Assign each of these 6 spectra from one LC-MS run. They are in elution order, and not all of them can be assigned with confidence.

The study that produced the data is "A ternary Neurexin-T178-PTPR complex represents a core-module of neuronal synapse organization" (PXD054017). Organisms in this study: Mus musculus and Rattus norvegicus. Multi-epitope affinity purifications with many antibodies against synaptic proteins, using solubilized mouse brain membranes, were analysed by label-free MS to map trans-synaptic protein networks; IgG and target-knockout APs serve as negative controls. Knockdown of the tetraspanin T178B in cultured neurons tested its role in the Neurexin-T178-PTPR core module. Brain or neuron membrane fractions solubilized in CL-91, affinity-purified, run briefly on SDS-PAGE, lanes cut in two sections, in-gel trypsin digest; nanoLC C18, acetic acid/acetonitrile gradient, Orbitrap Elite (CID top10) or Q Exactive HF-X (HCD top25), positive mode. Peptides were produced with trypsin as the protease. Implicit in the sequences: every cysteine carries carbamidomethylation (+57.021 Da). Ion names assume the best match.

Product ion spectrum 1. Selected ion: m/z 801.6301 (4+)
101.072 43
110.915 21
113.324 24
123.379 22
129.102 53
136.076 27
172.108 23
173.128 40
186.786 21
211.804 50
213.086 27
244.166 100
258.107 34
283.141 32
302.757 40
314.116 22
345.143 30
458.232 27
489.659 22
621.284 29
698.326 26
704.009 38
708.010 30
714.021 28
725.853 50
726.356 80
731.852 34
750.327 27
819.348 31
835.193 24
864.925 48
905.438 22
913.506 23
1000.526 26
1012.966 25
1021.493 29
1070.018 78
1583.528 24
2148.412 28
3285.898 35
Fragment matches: 244.166 y2; 913.506 y8; 1000.526 y9; 864.925 y14++; 1021.493 y17++; 1070.018 y18++; 458.232 b4; 621.284 b5; 750.327 b6; 129.102 y1-H2O; 1012.966 y17-NH3++; 819.348 b7-H2O; 173.128 a2; 283.141 int PGQ; 345.143 int SQE; 101.072 imm Q; 136.076 imm Y
Candidate: LSQEYESIDPGQQFT(fo)WEHSNLEANKPK
Match probability: 25%
Runners-up: LSQEYESIDPGQQFTWEHS(fo)NLEANKPK (prob. 10%)

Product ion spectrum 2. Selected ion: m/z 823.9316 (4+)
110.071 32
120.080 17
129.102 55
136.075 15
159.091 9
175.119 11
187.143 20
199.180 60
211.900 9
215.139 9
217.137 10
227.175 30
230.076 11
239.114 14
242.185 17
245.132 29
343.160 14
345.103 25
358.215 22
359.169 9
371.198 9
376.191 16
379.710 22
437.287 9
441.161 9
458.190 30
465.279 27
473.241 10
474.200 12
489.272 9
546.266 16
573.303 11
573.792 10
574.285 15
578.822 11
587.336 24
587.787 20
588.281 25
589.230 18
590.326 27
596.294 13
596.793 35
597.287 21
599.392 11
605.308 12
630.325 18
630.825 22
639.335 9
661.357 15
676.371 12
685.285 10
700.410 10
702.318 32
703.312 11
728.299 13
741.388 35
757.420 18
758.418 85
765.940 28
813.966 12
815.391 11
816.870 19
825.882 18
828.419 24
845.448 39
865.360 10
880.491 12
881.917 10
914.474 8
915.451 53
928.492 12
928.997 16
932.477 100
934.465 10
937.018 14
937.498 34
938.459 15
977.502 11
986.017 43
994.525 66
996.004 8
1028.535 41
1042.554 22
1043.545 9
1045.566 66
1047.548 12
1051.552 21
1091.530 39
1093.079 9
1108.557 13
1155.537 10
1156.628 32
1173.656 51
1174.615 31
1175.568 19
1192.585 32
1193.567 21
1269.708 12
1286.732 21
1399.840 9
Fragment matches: 175.119 y1; 376.191 y3; 489.272 y4; 590.326 y5; 661.357 y6; 758.418 y7; 379.710 y7++; 845.448 y8; 932.477 y9; 1045.566 y10; 1173.656 y11; 587.336 y11++; 1286.732 y12; 1399.840 y13; 700.410 y13++; 765.940 y14++; 928.492 y17++; 986.017 y18++; 1042.554 y19++; 1093.079 y20++; 227.175 b2; 465.279 b4; 676.371 b6; 937.498 b8; 994.525 b9; 1108.557 b10; 605.308 b11++; 881.917 b16++; 359.169 y3-NH3; 573.303 y5-NH3; 741.388 y7-NH3; 371.198 y7-NH3++; 828.419 y8-NH3; 914.474 y9-H2O; 915.451 y9-NH3; 1028.535 y10-NH3; 1156.628 y11-NH3; 578.822 y11-NH3++; 1269.708 y12-NH3; 757.420 y14-NH3++; 813.966 y15-NH3++; 977.502 b9-NH3; 1091.530 b10-NH3; 546.266 b10-NH3++; 1192.585 b11-NH3; 596.294 b11-H2O++; 596.793 b11-NH3++; 816.870 b15-NH3++; 199.180 a2; 437.287 a4; 187.143 int IT-CO; 215.139 int IT; 217.137 int IM-CO; 239.114 int TH; 242.185 int IK; 245.132 int IM; 343.160 int SSPA; 358.215 int IML; 441.161 int LDN(-nh3)D; 473.241 int DIML; 110.071 imm H; 120.080 imm F; 928.997 y17++ isotope
Candidate: IITHPNFNGNTLDN(-nh3)DIMLIKLSSPATLNSR
Match probability: 50%
Runners-up: nothing close

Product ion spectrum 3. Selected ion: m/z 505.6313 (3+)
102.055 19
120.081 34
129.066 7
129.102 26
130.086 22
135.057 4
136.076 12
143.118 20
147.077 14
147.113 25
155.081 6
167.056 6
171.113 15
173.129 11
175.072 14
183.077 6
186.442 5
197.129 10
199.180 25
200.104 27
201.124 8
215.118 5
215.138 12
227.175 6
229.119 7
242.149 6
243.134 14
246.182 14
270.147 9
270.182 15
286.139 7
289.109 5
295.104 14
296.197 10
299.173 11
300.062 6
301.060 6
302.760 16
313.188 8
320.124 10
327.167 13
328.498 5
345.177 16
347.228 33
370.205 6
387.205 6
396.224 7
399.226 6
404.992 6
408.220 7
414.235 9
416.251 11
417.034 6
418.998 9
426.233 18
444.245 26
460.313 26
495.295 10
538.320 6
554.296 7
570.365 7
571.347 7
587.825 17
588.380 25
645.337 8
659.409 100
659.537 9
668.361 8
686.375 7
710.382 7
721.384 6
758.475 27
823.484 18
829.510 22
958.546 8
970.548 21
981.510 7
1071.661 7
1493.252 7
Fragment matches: 147.113 y1; 246.182 y2; 347.228 y3; 460.313 y4; 588.380 y5; 659.409 y6; 758.475 y7; 829.510 y8; 958.546 y9; 1071.661 y10; 175.072 b2; 345.177 b4; 444.245 b5; 686.375 b7; 129.102 y1-H2O; 130.086 y1-NH3; 570.365 y5-H2O; 571.347 y5-NH3; 270.147 b3-H2O; 327.167 b4-H2O; 426.233 b5-H2O; 668.361 b7-H2O; 147.077 a2; 416.251 a5; 143.118 int LG-CO; 171.113 int LG; 173.129 int SL-CO; 197.129 int IT-H2O; 200.104 int AQ; 201.124 int SL; 215.138 int IT; 242.149 int QI; 243.134 int IE; 270.182 int LGV; 299.173 int VAQ; 313.188 int AQI; 399.226 int GVIE; 414.235 int AQIT; 102.055 imm E
Candidate: SSLGVIEAVAQITVK
Match probability: 99%
Runners-up: nothing close
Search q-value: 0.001

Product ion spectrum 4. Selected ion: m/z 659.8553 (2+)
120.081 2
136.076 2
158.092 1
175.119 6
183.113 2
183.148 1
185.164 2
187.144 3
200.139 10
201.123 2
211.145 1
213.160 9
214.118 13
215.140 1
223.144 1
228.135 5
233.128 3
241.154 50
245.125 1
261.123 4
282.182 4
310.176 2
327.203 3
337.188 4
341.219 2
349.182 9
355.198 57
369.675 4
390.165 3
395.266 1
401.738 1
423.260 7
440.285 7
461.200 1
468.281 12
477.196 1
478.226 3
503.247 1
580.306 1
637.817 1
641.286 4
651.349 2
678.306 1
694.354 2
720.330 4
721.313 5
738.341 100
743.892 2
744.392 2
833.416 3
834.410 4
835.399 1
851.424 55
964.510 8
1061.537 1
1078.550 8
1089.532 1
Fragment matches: 175.119 y1; 349.182 y3; 478.226 y4; 641.286 y5; 738.341 y6; 369.675 y6++; 851.424 y7; 964.510 y8; 1078.550 y9; 241.154 b2; 355.198 b3; 468.281 b4; 158.092 y1-NH3; 245.125 y2-NH3; 461.200 y4-NH3; 720.330 y6-H2O; 721.313 y6-NH3; 833.416 y7-H2O; 580.306 y10-H2O++; 223.144 b2-H2O; 337.188 b3-H2O; 213.160 a2; 327.203 a3; 440.285 a4; 183.148 int LP-CO; 200.139 int NI-CO; 211.145 int LP; 214.118 int VN; 228.135 int NI; 233.128 int PY-CO; 261.123 int PY; 341.219 int NIL; 390.165 int PYE; 477.196 int PYES; 503.247 int LPYE; 136.076 imm Y
Candidate: (fo)-LVNILPYESSR
Match probability: 85%
Runners-up: nothing close
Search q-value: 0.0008

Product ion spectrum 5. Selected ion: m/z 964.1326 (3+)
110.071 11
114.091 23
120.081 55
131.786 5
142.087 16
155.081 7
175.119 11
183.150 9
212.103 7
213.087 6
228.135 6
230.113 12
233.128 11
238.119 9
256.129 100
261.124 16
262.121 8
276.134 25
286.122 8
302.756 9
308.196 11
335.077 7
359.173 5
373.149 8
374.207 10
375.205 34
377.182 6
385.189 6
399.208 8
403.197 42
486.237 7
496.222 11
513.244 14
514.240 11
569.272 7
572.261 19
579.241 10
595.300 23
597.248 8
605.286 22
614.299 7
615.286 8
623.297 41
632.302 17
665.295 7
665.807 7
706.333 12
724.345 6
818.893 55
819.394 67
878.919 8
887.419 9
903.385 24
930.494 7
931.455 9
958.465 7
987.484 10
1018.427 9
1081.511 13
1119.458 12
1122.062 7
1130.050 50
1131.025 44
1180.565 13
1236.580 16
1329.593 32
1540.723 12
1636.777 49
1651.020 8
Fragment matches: 175.119 y1; 572.261 y4; 903.385 y7; 1119.458 y9; 1329.593 y11; 665.295 y11++; 1636.777 y14; 818.893 y14++; 887.419 y15++; 987.484 y17++; 1081.511 y19++; 1130.050 y20++; 1180.565 y21++; 142.087 b1; 256.129 b2; 403.197 b3; 632.302 b5; 878.919 y15-NH3++; 238.119 b2-H2O; 385.189 b3-H2O; 513.244 b4-H2O; 614.299 b5-H2O; 615.286 b5-NH3; 1236.580 b11-H2O; 114.091 a1; 228.135 a2; 375.205 a3; 958.465 p-NH3+++; 155.081 int PG; 212.103 int QT-H2O; 230.113 int QT; 276.134 int FQ; 286.122 int PGM; 308.196 int PPI; 359.173 int FQT-H2O; 377.182 int FQT; 399.208 int PGML; 486.237 int PGMLS; 623.297 int PGMLSH; 110.071 imm H; 120.081 imm F; 819.394 y14++ isotope
Candidate: (fo)-INFQTPGMLSHPPIPITDMAEHMER
Match probability: 55%
Runners-up: nothing close

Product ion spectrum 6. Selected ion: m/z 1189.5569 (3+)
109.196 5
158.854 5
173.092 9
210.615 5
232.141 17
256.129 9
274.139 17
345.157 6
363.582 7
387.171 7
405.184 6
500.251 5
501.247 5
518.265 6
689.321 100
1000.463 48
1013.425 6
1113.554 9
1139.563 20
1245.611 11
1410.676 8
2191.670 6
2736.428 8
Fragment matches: 232.141 y2; 689.321 y7; 1000.463 y10; 1113.554 y11; 173.092 b2; 274.139 b3; 405.184 b4; 518.265 b5; 256.129 b3-H2O; 387.171 b4-H2O; 500.251 b5-H2O; 345.157 int LCA
Candidate: TATMLCAASGNPDPEITWFKDFLPVDPSASN(deam)GR
Match probability: 90%
Runners-up: nothing close
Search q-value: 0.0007